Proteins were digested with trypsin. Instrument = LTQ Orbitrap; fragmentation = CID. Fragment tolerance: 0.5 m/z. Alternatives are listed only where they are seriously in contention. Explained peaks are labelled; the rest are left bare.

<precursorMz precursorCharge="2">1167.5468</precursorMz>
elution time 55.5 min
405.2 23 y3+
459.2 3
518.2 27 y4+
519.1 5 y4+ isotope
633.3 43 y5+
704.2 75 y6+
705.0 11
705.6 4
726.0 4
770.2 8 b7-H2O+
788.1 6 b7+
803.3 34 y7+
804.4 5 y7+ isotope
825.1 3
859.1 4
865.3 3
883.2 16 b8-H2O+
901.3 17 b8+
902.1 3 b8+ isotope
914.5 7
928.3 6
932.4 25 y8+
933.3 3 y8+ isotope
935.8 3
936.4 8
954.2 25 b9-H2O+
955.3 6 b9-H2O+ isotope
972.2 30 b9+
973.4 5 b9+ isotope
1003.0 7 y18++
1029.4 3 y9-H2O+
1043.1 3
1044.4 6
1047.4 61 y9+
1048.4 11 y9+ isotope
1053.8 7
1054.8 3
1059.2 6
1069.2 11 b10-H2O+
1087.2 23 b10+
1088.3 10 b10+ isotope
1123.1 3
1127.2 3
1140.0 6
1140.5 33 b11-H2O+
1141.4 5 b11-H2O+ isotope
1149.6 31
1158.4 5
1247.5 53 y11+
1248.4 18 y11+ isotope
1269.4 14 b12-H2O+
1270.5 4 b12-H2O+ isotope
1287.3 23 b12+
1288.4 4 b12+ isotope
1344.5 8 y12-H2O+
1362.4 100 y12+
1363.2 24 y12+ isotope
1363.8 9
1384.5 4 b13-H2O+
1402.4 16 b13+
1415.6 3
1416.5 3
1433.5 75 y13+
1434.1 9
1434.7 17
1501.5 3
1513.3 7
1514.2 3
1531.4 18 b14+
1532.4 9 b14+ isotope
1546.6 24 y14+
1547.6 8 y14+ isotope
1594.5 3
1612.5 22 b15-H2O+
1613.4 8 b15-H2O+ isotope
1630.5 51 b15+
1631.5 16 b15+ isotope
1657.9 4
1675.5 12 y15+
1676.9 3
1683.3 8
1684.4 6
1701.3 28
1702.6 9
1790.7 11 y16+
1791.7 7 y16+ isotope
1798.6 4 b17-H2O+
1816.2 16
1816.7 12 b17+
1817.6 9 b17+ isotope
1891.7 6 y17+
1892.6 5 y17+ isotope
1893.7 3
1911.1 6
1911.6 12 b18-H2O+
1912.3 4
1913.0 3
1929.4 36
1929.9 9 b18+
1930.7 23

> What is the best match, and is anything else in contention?
VETLTDELADAEDEVADLTER
Assignment confidence: 99%